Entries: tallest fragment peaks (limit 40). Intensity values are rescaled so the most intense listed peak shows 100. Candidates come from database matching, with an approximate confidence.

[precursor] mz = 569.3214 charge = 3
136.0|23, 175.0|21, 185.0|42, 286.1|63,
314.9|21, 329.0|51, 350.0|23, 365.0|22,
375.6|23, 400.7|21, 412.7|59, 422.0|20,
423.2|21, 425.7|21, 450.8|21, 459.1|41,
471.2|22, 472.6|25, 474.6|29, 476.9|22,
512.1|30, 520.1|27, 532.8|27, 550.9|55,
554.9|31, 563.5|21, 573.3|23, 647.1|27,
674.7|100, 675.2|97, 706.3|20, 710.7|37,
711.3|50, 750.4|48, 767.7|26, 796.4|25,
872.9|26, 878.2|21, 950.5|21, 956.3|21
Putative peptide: GDLKDGGITVYKVVGGK
Estimated probability: 0.99
Modified residues: none | Calculated mass: 1704.9410 Da | Mass error: +0.8 ppm | Share of listed intensity explained: 33% | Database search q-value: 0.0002 | Source protein: ABC-type transporter, periplasmic component: HAAT family (H16_A3630, Q0K5N4) | Location: 357-373 | Protein's organism: Cupriavidus necator | Measured neutral mass: 1704.942 Da | Residues whose order the peaks leave open: G1-D2, D5-G7, T9-V10, Y11-K12, V13-K17
Peak identities:
136.0|23 (immonium Y), 175.0|21 (n/a), 185.0|42 (n/a), 286.1|63 (b3),
314.9|21 (n/a), 329.0|51 (n/a), 350.0|23 (n/a), 365.0|22 (n/a),
375.6|23 (y7(2+)), 400.7|21 (n/a), 412.7|59 (n/a), 422.0|20 (n/a),
423.2|21 (n/a), 425.7|21 (y8(2+) or y13-H2O(3+)), 450.8|21 (n/a), 459.1|41 (y5),
471.2|22 (n/a), 472.6|25 (n/a), 474.6|29 (n/a), 476.9|22 (n/a),
512.1|30 (b5-NH3 or y15(3+)), 520.1|27 (n/a), 532.8|27 (y10(2+)), 550.9|55 (n/a),
554.9|31 (n/a), 563.5|21 (parent-H2O(3+)), 573.3|23 (n/a), 647.1|27 (y13(2+)),
674.7|100 (n/a), 675.2|97 (n/a), 706.3|20 (n/a), 710.7|37 (n/a),
711.3|50 (y14(2+)), 750.4|48 (y7), 767.7|26 (y15(2+)), 796.4|25 (n/a),
872.9|26 (n/a), 878.2|21 (n/a), 950.5|21 (y9), 956.3|21 (b10)

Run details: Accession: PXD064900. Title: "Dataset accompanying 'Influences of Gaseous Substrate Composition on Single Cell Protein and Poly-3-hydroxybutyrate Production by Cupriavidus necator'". The sample originates from Cupriavidus necator H16. Cell lysis and trypsin digestion by pressure cycling; nanoLC 240 min on Ultimate 3000 with Orbitrap Fusion Lumos, data-dependent OT-IT acquisition; label-free quantification in Proteome Discoverer. Sample details: strain: H16 (ATCC 17699); material: cell pellet; medium: defined minimal medium DSM 55 modified. Enzymatic digestion was performed using trypsin. Instrument = Orbitrap Fusion Lumos. Fragment m/z values are accurate only to about 0.5.